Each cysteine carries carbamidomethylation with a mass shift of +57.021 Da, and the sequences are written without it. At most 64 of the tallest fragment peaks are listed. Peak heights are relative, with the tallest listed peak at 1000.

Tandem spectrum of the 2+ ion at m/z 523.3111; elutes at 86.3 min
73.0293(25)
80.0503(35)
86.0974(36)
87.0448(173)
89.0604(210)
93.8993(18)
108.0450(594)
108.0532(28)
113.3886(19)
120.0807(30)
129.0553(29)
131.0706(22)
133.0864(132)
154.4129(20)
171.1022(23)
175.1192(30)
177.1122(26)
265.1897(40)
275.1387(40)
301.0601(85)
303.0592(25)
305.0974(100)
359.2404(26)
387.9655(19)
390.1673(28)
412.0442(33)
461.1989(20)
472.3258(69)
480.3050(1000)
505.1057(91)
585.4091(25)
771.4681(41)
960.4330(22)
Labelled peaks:
- 86.0974: immonium L/I
- 120.0807: immonium F
- 175.1192: y1
- 275.1387: b2
- 359.2404: y3
- 390.1673: b3
- 461.1989: b4
- 472.3258: y4
- 585.4091: y5
- 771.4681: y7
What it could be:
1. [+27.9949]-FVDALIAIR (40%)
Precursor neutral mass: 1044.608 Da

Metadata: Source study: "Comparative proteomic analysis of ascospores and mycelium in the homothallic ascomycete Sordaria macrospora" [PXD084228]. The sample was prepared from Sordaria macrospora. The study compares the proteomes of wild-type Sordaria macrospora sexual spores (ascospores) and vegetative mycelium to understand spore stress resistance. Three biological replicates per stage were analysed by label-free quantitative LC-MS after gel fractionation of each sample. Sample conditions: genotype: wild type; medium: SWG medium. enzyme=trypsin. Instrument: Q Exactive HF; fragmentation: HCD.